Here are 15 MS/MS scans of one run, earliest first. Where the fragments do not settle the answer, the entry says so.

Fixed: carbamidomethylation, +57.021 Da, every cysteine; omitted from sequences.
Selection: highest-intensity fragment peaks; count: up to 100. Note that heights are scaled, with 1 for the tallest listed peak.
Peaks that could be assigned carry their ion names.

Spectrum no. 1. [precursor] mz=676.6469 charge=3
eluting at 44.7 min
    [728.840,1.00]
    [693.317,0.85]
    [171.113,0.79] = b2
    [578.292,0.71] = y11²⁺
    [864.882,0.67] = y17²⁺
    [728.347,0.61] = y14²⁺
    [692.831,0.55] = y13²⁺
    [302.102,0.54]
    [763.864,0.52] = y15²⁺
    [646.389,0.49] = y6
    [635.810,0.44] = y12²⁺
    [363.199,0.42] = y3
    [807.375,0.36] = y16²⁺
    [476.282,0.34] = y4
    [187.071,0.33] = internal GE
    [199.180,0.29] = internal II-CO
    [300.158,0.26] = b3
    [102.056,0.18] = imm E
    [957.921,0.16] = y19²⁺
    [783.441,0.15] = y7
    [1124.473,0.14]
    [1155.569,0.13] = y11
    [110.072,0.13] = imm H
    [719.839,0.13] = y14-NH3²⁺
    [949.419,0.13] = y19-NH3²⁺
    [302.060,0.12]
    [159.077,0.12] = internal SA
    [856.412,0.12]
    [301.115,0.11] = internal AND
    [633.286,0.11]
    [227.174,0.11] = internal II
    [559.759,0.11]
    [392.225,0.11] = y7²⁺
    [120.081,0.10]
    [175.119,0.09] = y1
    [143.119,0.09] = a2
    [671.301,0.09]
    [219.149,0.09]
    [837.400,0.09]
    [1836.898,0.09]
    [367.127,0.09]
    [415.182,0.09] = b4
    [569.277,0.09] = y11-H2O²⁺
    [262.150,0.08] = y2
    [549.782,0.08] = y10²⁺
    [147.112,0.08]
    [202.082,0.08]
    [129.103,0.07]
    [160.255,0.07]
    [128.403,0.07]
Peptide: LGEN(+0.98)SAANDGGEEHGIITSR (0.99)

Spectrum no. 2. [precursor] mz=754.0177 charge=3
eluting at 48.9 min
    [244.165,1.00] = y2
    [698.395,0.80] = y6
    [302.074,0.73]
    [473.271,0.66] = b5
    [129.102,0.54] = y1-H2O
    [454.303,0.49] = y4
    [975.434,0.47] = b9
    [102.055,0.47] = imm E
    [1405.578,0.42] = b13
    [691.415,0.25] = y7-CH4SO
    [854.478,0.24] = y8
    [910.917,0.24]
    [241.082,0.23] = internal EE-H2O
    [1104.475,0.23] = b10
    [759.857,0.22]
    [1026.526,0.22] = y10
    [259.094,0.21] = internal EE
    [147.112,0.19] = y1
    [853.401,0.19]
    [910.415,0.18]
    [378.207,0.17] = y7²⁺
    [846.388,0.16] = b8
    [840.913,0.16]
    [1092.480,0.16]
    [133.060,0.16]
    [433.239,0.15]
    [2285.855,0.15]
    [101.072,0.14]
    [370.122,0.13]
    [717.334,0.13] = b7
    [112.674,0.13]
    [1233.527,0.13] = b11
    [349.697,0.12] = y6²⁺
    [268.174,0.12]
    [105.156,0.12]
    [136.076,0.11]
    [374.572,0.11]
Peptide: KSSAVDEEEEEGDVGPM(+15.99)PLPK at M+1 (0.98)

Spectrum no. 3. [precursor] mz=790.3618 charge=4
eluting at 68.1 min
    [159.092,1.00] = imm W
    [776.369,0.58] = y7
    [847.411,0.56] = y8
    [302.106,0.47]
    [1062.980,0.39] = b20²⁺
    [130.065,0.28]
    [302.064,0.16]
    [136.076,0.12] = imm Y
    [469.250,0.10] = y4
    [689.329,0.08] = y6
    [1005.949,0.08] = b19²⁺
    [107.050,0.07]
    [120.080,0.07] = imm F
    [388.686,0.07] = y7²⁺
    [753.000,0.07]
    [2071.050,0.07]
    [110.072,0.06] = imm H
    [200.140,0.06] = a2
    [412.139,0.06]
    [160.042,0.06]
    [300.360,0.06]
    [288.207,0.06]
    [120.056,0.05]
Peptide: NLYNHENIFLSDHGGGAGNNWASGYHQGK at M+1 (0.55)

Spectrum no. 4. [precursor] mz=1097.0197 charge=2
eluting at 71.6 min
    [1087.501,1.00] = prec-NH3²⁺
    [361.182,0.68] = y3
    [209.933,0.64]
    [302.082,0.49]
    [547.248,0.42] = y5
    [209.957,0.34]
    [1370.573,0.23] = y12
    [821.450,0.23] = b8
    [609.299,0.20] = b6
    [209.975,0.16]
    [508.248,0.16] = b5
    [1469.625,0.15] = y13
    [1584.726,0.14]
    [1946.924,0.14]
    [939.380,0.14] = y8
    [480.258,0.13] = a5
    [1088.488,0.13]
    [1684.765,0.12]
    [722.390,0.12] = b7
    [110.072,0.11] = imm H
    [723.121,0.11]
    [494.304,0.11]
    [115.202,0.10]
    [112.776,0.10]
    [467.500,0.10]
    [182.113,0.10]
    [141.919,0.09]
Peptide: ELGAHTLVCSALYNDADGER at M+2 (0.90)

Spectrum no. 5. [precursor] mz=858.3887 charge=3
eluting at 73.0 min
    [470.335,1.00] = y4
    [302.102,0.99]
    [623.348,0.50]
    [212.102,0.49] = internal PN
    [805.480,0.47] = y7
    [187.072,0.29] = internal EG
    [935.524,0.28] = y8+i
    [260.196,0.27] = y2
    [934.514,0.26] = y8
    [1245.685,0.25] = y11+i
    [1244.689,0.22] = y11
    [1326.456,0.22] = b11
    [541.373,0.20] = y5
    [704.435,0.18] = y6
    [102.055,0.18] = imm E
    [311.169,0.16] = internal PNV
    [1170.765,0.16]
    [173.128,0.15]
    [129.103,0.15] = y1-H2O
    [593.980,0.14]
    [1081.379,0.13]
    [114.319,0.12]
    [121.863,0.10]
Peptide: RM(+15.99)EDEEGESCSPNVETYAPLLK at M+3 (0.90)

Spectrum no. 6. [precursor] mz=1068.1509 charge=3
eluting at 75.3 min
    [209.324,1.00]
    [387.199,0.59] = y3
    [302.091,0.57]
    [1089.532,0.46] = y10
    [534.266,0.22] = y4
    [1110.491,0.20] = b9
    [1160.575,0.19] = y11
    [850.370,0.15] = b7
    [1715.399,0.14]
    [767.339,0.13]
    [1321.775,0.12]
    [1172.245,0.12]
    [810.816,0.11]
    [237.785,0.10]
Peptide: KM(+15.99)EACITPYPETSSSDEVAGGELQAFPDR at M+1 (0.60)

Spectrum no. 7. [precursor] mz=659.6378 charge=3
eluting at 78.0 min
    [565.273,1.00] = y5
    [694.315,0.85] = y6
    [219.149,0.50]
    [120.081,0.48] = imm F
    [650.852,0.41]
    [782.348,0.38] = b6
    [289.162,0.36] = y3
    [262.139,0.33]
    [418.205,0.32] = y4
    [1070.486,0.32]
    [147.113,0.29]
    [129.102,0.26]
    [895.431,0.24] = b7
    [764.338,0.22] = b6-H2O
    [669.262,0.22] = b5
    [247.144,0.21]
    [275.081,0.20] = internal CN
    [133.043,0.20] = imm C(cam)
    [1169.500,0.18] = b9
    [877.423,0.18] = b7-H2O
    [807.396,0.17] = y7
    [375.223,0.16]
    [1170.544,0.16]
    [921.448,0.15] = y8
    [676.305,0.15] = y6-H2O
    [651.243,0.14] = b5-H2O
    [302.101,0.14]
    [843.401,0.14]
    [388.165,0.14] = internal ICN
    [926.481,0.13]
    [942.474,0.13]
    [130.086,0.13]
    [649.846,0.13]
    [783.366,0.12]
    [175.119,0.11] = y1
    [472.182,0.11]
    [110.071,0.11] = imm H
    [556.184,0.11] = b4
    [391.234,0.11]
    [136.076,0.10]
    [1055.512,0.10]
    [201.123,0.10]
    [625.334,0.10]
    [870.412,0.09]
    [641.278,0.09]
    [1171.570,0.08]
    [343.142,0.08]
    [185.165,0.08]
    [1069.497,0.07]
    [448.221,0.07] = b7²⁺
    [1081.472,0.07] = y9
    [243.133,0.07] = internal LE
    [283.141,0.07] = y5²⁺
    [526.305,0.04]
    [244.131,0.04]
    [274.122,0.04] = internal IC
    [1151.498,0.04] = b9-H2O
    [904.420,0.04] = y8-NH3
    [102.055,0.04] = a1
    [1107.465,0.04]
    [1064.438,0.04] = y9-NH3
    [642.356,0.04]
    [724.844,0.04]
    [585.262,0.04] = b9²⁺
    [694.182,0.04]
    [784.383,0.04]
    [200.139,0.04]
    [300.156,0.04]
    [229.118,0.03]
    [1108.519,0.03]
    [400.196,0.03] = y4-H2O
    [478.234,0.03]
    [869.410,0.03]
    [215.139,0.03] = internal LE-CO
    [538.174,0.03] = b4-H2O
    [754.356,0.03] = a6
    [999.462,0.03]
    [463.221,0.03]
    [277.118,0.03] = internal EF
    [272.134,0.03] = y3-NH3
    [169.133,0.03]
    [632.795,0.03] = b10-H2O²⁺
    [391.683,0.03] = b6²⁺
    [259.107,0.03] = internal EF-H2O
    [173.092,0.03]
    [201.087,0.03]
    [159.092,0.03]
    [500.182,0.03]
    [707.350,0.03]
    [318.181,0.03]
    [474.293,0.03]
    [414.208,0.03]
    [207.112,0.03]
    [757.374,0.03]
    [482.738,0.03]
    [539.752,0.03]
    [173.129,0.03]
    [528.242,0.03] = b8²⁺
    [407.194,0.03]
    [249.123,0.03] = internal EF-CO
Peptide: ECEHIIICNLEFEGGR at M+1 (0.99)

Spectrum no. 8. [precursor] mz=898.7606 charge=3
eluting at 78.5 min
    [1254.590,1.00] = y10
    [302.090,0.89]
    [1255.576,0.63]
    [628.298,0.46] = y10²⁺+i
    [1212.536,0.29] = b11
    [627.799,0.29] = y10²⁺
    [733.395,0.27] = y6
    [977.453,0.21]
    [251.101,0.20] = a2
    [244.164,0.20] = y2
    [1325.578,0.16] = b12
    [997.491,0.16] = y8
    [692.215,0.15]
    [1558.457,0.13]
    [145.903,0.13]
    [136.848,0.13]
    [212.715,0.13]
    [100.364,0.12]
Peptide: DYGGDKYINGEIIPCTYPTYQPK at M+2 (0.90)

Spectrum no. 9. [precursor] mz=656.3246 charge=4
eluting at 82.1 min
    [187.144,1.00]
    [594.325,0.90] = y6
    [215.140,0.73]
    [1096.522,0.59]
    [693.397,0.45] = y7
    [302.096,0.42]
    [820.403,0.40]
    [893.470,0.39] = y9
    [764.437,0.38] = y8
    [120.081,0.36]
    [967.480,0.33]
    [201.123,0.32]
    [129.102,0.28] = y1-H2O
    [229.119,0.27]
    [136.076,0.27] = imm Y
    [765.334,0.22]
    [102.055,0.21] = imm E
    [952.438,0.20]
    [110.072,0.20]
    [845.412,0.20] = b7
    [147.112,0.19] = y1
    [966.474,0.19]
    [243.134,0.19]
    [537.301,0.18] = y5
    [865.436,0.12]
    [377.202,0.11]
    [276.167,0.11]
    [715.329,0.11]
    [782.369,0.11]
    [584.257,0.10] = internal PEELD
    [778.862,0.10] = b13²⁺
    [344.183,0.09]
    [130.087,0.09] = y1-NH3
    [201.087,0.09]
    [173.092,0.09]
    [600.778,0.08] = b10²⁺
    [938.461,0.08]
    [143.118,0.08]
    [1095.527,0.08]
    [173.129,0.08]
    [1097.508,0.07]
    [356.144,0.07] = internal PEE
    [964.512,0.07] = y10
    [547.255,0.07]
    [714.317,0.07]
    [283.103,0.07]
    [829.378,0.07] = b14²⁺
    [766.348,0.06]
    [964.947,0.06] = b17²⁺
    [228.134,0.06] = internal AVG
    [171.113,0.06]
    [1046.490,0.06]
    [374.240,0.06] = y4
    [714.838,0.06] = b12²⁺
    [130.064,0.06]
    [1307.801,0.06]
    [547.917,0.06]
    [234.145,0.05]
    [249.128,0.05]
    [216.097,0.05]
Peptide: GKDKEWTPEELDQTAEAVGYGAVK at M+1 (0.99)

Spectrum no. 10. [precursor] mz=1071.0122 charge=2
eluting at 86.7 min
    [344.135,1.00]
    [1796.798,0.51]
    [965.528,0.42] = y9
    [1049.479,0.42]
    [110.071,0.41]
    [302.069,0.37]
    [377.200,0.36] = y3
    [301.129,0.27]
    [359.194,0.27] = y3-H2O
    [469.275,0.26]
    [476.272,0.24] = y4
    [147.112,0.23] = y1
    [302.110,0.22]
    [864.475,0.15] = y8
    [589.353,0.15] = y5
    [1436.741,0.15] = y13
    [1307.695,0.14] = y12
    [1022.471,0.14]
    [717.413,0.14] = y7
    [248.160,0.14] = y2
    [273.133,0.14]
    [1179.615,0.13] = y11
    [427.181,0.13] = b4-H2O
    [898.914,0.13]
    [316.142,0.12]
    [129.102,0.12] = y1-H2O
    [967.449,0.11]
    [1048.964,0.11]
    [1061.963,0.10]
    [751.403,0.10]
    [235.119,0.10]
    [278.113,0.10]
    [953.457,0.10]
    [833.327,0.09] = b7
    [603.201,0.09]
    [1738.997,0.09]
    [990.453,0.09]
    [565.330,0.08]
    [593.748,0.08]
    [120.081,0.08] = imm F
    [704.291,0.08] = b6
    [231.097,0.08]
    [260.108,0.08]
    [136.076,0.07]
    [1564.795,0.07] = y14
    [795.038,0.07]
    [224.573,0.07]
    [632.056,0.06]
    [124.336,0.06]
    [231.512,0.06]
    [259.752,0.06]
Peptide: VDTEMQEQDVTFGALVETK at M+1 (0.99)

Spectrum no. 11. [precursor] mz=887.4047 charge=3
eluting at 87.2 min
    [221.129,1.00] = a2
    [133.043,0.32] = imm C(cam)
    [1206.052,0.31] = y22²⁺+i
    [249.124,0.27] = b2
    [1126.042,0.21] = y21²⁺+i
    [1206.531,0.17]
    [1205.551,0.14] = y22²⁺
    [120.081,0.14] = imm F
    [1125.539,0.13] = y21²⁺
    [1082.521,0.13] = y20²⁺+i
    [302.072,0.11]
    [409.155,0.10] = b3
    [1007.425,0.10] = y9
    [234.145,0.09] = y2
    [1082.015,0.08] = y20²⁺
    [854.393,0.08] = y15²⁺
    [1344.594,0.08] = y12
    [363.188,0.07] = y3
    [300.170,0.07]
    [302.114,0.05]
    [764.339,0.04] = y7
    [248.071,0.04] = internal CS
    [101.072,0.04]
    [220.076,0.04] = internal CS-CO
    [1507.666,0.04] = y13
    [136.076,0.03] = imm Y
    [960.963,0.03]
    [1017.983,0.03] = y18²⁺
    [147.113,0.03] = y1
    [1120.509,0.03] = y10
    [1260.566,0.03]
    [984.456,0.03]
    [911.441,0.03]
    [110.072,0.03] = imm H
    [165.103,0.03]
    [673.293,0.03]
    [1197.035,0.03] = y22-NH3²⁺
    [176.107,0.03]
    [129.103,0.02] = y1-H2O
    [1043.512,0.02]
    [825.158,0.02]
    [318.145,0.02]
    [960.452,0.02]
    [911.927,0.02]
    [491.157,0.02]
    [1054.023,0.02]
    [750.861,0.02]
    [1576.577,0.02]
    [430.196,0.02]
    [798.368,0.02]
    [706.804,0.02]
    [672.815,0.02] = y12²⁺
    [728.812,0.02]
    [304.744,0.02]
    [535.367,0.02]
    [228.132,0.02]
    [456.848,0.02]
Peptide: TFCSGADVLSLYHSINEGNTEESK at M+2 (0.99)

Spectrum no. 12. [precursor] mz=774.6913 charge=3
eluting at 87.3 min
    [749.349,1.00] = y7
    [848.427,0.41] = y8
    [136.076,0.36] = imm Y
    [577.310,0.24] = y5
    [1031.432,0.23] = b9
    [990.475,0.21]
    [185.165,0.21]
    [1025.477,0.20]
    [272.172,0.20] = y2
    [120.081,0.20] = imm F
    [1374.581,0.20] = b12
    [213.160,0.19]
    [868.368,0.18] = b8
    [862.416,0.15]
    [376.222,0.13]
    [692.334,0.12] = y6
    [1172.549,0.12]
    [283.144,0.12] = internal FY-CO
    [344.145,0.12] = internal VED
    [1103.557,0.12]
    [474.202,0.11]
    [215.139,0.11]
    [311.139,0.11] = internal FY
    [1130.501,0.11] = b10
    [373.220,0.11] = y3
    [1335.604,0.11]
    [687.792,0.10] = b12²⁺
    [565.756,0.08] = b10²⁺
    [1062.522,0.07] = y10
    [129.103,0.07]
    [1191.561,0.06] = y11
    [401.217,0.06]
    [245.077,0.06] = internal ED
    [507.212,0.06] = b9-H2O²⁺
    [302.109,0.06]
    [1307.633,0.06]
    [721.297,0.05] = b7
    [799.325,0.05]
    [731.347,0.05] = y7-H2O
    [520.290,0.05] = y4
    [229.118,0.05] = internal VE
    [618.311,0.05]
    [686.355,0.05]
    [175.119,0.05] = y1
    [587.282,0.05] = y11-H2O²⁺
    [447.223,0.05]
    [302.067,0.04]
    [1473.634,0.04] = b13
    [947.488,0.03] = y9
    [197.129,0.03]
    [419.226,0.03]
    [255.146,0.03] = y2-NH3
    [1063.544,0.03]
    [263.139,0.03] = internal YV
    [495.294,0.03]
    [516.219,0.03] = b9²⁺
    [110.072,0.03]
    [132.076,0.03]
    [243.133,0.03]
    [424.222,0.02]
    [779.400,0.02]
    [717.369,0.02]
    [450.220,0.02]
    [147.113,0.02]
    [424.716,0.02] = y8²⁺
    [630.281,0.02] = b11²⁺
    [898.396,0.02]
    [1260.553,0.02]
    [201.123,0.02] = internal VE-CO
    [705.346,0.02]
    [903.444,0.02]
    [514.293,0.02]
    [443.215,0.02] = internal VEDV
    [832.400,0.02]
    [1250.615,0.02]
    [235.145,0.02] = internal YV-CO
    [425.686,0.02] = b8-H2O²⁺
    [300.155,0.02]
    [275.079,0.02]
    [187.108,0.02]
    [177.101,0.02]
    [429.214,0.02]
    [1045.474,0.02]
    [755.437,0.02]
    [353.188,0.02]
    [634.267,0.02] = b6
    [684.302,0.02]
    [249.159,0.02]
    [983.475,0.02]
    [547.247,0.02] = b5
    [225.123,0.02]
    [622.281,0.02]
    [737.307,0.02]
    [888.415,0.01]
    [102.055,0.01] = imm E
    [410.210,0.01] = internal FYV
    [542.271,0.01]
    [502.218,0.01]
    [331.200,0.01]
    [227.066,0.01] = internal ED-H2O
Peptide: KDDTSSSFYVEDVVGN(+0.98)GFTPR at M+1 (0.90)

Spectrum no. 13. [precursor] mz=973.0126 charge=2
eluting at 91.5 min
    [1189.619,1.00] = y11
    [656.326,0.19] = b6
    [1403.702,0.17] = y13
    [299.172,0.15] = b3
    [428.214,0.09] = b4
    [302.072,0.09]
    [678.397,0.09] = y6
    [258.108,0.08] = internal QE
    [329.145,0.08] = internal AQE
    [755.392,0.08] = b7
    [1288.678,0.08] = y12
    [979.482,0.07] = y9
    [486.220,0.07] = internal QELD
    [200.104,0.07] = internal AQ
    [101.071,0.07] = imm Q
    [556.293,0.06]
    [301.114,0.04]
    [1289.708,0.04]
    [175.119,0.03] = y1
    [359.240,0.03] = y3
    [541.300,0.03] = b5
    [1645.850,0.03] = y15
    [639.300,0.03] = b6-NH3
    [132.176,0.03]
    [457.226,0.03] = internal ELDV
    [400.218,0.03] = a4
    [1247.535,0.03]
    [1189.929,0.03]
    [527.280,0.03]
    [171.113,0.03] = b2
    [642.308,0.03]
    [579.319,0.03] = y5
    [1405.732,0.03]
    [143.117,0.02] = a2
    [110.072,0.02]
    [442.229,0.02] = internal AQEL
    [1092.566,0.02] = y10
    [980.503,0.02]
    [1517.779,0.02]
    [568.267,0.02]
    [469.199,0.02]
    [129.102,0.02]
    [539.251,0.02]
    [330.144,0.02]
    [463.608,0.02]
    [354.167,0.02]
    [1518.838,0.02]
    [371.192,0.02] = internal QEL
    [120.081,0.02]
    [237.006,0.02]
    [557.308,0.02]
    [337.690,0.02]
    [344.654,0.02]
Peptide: VAQELDVPLGEDVGYAIR at M+1 (0.99)

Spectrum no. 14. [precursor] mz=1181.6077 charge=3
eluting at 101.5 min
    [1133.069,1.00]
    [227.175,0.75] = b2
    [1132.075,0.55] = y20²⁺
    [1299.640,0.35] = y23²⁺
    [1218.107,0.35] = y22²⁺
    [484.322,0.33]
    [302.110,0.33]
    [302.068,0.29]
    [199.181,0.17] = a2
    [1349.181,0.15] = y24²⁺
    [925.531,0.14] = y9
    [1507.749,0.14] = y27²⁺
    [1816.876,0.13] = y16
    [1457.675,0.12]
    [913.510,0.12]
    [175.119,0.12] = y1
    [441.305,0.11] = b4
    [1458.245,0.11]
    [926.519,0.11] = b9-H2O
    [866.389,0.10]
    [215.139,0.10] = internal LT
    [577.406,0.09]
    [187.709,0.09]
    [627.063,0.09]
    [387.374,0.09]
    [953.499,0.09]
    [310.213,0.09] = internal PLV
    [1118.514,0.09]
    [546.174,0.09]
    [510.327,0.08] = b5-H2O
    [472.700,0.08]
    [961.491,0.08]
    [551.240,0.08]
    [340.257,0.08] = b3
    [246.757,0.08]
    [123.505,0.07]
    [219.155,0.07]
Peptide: ILLTSTSEVYGDPLVHPQTESYWGNVNPIGVR at M+1 (0.90)

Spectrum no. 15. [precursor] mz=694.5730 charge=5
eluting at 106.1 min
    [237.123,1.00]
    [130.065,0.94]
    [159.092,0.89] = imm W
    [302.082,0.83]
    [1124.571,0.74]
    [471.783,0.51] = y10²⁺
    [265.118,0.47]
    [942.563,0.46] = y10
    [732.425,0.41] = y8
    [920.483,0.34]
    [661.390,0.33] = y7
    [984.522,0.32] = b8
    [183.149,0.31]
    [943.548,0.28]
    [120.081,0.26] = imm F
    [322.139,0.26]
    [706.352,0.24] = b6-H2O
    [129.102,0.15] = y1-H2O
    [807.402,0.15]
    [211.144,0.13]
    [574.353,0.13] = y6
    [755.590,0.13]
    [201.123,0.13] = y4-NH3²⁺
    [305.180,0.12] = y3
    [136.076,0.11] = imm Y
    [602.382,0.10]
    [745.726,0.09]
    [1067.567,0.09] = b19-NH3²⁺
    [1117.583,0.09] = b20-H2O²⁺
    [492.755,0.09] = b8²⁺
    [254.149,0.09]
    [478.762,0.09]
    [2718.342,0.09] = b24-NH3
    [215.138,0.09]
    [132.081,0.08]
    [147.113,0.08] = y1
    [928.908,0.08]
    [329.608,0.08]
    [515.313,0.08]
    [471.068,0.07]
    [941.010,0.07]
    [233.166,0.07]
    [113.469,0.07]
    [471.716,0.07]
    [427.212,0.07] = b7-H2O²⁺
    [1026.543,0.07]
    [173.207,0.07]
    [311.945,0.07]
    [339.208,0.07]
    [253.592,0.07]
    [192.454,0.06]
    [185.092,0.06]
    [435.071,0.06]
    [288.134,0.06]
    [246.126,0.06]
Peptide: HKVETEFLPLYTNHGIGLTTWSPLASGVLTGK at M+2 (0.50); alternatively HKVETEFLPLYTN(+0.98)HGIGLTTWSPLASGVLTGK at M+1 (0.10)
Either deamidation, or the instrument picked a heavier isotope.

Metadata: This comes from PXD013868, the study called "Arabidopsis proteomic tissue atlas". Species: Arabidopsis thaliana. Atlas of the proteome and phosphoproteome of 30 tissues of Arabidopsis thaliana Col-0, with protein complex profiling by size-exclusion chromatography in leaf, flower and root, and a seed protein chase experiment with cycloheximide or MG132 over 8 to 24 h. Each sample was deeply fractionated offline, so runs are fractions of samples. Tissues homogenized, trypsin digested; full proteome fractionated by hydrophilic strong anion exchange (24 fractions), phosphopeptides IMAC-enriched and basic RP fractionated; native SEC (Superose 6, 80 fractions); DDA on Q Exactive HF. Experimental condition: strain: Columbia-0; genotype: wild type. Enzyme: trypsin. Spectra were acquired by HCD fragmentation; the instrument was Q Exactive HF.